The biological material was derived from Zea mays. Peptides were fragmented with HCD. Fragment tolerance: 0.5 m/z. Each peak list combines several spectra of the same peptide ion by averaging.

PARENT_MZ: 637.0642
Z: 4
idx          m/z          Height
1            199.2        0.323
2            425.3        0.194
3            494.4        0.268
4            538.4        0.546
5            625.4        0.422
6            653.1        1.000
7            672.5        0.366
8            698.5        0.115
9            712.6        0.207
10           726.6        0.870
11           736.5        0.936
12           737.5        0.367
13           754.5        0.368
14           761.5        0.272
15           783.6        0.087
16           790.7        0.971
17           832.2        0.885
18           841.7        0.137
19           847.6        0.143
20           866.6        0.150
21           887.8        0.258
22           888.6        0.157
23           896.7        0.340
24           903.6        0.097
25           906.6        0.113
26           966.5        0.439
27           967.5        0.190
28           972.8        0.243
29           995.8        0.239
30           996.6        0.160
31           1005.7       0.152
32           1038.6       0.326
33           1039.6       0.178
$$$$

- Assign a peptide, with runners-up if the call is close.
  - RGNPLSEQGVHEFQTEIEM(ox)LSK, very high

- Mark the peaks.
  b4 425.3
y4 494.4
b5 538.4
b6 625.4
b12^2 653.1
b13^2 726.6
y6 736.5
y6 13C 737.5
b7 or y12^2 754.5
b14^2 790.7
b15-18^2 or y14^2 832.2
y7-18 847.6
y15^2 896.7
y8 966.5
y8 13C 967.5
y17-18^2 995.8
b10 1038.6
b10 13C 1039.6

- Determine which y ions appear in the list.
  y4, y6, y8 and y15.